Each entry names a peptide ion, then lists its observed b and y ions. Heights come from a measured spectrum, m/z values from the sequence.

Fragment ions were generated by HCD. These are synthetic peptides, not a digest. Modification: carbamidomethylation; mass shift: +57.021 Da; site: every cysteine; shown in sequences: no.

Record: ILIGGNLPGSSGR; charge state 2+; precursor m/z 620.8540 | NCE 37
175.119[0.05] "y(1)"
227.175[0.57] "b(2)"
232.140[0.02] "y(2)"
280.643[0.03] "y(6)²⁺"
319.172[0.03] "y(3)"
397.281[0.01] "b(4)"
406.204[0.03] "y(4)"
463.226[0.06] "y(5)"
560.279[1.00] "y(6)"
568.345[0.02] "b(6)"
673.363[0.11] "y(7)"
787.406[0.08] "y(8)"
844.427[0.17] "y(9)"
901.449[0.89] "y(10)"
1014.533[0.53] "y(11)"
1127.617[0.04] "y(12)"

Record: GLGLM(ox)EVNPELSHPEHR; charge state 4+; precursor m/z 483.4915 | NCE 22
171.113[0.15] "b(2)"
175.119[0.01] "y(1)"
228.134[0.02] "b(3)"
269.640[0.03] "y(4)²⁺"
312.178[0.02] "y(2)"
338.170[0.02] "y(5)²⁺"
341.218[0.02] "b(4)"
367.853[0.53] "y(9)³⁺"
381.686[0.03] "y(6)²⁺"
405.867[0.05] "y(10)³⁺"
438.228[0.15] "y(7)²⁺"
488.254[0.03] "b(5)"
502.749[0.07] "y(8)²⁺"
530.916[0.14] "y(13)³⁺"
538.273[0.06] "y(4)"
551.275[1.00] "y(9)²⁺"
568.611[0.02] "y(14)³⁺"
587.618[0.07] "y(15)³⁺"
608.297[0.38] "y(10)²⁺"
617.296[0.10] "b(6)"
657.831[0.05] "y(11)²⁺"
675.332[0.01] "y(5)"
716.365[0.09] "b(7)"
722.352[0.05] "y(12)²⁺"
762.364[0.02] "y(6)"
795.870[0.06] "y(13)²⁺"
830.408[0.05] "b(8)"

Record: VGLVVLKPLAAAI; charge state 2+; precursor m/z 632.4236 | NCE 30
132.102[0.28] "y(1)"
203.139[0.43] "y(2)"
270.181[1.00] "b(3)"
369.250[0.55] "b(4)"
468.318[0.26] "b(5)"
555.350[0.37] "y(6)"
581.402[0.20] "b(6)"
683.445[0.22] "y(7)"
796.529[0.31] "y(8)"
895.598[0.46] "y(9)"
990.671[0.16] "b(10)"
994.666[0.11] "y(10)"
1061.708[0.27] "b(11)"

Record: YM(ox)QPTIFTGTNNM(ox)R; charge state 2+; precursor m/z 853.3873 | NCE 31
175.119[0.11] "y(1)"
311.106[0.74] "b(2)"
439.165[0.44] "b(3)"
634.309[0.10] "y(11)²⁺"
708.309[0.30] "y(6)"
750.349[0.06] "b(6)"
809.357[0.37] "y(7)"
956.425[0.68] "y(8)"
1069.510[0.14] "y(9)"
1170.557[0.12] "y(10)"
1267.610[1.00] "y(11)"
1395.669[0.14] "y(12)"

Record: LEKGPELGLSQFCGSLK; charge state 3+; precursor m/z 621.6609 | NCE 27
147.113[0.08] "y(1)"
243.134[0.13] "b(2)"
260.197[0.04] "y(2)"
282.644[0.01] "y(5)²⁺"
327.676[0.02] "b(6)²⁺"
347.229[0.03] "y(3)"
356.178[0.07] "y(6)²⁺"
371.229[0.03] "b(3)"
384.219[0.04] "b(7)²⁺"
404.250[0.17] "y(4)"
412.729[0.15] "b(8)²⁺"
420.208[0.05] "y(7)²⁺"
428.250[0.03] "b(4)"
463.724[0.20] "y(8)²⁺"
469.271[0.11] "b(9)²⁺"
512.787[0.09] "b(10)²⁺"
520.266[0.05] "y(9)²⁺"
525.303[0.10] "b(5)"
548.776[0.02] "y(10)²⁺"
564.281[0.36] "y(5)"
576.817[0.04] "b(11)²⁺"
605.318[0.03] "y(11)²⁺"
650.351[0.02] "b(12)²⁺"
654.346[0.19] "b(6)"
711.349[1.00] "y(6)"
746.877[0.02] "y(14)²⁺"
767.430[0.15] "b(7)"
810.924[0.14] "y(15)²⁺"
824.451[0.66] "b(8)"
839.408[0.39] "y(7)"
875.446[0.06] "y(16)²⁺"
926.440[0.89] "y(8)"
937.535[0.21] "b(9)"
1024.567[0.06] "b(10)"
1039.524[0.09] "y(9)"
1096.546[0.13] "y(10)"
1152.626[0.03] "b(11)"
1209.630[0.01] "y(11)"

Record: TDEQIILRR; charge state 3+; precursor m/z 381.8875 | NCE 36
175.119[1.00] "y(1)"
217.082[0.47] "b(2)"
222.656[0.04] "y(3)²⁺"
279.198[0.18] "y(4)²⁺"
331.220[0.04] "y(2)"
335.740[0.19] "y(5)²⁺"
399.769[0.33] "y(6)²⁺"
444.304[0.13] "y(3)"
464.290[0.53] "y(7)²⁺"
521.804[0.38] "y(8)²⁺"
557.388[0.20] "y(4)"
670.472[0.12] "y(5)"
798.531[0.01] "y(6)"

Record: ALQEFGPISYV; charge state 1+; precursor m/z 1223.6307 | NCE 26
185.128[0.02] "b(2)"
313.187[0.08] "b(3)"
368.182[0.12] "y(3)"
442.230[0.23] "b(4)"
578.318[1.00] "y(5)"
589.298[0.34] "b(5)"
635.340[0.90] "y(6)"
646.320[0.42] "b(6)"
743.372[0.11] "b(7)"
782.408[0.43] "y(7)"
856.456[0.62] "b(8)"
911.451[0.12] "y(8)"
943.488[0.38] "b(9)"
1039.510[0.12] "y(9)"
1106.552[0.26] "b(10)"

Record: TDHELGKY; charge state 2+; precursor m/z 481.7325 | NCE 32
182.081[0.84] "y(1)"
217.082[0.13] "b(2)"
310.176[0.20] "y(2)"
354.141[0.67] "b(3)"
367.198[0.23] "y(3)"
373.695[0.68] "y(6)²⁺"
391.196[0.10] "b(7)²⁺"
431.209[0.22] "y(7)²⁺"
480.282[0.21] "y(4)"
483.183[1.00] "b(4)"
596.267[0.37] "b(5)"
609.324[0.19] "y(5)"
653.289[0.59] "b(6)"
746.383[0.24] "y(6)"
781.384[0.11] "b(7)"
861.410[0.04] "y(7)"

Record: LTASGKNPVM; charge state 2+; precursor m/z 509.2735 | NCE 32
150.058[0.31] "y(1)"
215.139[0.70] "b(2)"
249.127[0.05] "y(2)"
336.687[0.03] "b(7)²⁺"
346.180[0.25] "y(3)"
373.208[0.04] "b(4)"
385.214[0.10] "b(8)²⁺"
430.230[0.01] "b(5)"
460.222[0.22] "y(4)"
558.325[0.18] "b(6)"
588.317[0.05] "y(5)"
645.339[0.14] "y(6)"
672.367[1.00] "b(7)"
732.371[0.31] "y(7)"
769.420[0.04] "b(8)"
803.408[0.47] "y(8)"
868.489[0.06] "b(9)"
904.456[0.12] "y(9)"

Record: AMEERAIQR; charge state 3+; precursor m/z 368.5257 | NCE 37
175.119[1.00] "y(1)"
203.085[0.08] "b(2)"
303.178[0.40] "y(2)"
322.204[0.36] "y(5)²⁺"
386.725[0.66] "y(6)²⁺"
416.262[0.34] "y(3)"
451.246[0.63] "y(7)²⁺"
487.299[0.76] "y(4)"
516.766[0.39] "y(8)²⁺"

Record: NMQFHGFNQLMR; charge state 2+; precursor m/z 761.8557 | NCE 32
175.119[0.28] "y(1)"
246.091[0.27] "b(2)"
306.159[0.09] "y(2)"
374.149[0.46] "b(3)"
419.243[0.07] "y(3)"
501.751[0.39] "y(8)²⁺"
521.218[0.09] "b(4)"
547.302[0.05] "y(4)"
552.738[0.01] "b(9)²⁺"
575.285[0.10] "y(9)²⁺"
639.314[0.04] "y(10)²⁺"
658.277[0.08] "b(5)"
661.345[0.12] "y(5)"
704.834[0.05] "y(11)²⁺"
715.298[0.04] "b(6)"
808.413[0.16] "y(6)"
862.366[0.02] "b(7)"
865.435[1.00] "y(7)"
1002.494[0.63] "y(8)"
1104.468[0.02] "b(9)"
1149.562[0.37] "y(9)"
1217.552[0.01] "b(10)"
1277.621[0.11] "y(10)"

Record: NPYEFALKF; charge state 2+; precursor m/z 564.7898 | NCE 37
166.086[0.29] "y(1)"
212.103[0.12] "b(2)"
294.181[1.00] "y(2)"
375.166[0.21] "b(3)"
407.265[0.28] "y(3)"
478.302[0.24] "y(4)"
504.209[0.15] "b(4)"
507.768[0.09] "y(8)²⁺"
625.371[0.37] "y(5)"
651.277[0.09] "b(5)"
722.314[0.11] "b(6)"
754.413[0.28] "y(6)"
917.477[0.20] "y(7)"

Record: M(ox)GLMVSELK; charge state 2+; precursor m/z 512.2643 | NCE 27
147.113[0.17] "y(1)"
205.064[0.30] "b(2)"
260.197[0.23] "y(2)"
318.148[0.52] "b(3)"
353.694[0.02] "y(6)²⁺"
389.239[0.02] "y(3)"
410.236[0.01] "y(7)²⁺"
449.189[0.07] "b(4)"
476.271[0.36] "y(4)"
548.257[0.04] "b(5)"
575.340[0.39] "y(5)"
706.380[1.00] "y(6)"
764.332[0.02] "b(7)"
819.464[0.21] "y(7)"
876.486[0.26] "y(8)"

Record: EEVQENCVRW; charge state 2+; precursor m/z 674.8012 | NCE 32
205.097[0.07] "y(1)"
259.092[0.65] "b(2)"
358.161[0.07] "b(3)"
361.198[0.38] "y(2)"
367.674[0.02] "y(5)²⁺"
460.267[0.11] "y(3)"
486.219[0.03] "b(4)"
496.224[0.06] "y(7)²⁺"
545.759[0.05] "y(8)²⁺"
620.297[0.24] "y(4)"
734.340[0.63] "y(5)"
863.383[1.00] "y(6)"
991.441[1.00] "y(7)"
1090.510[0.43] "y(8)"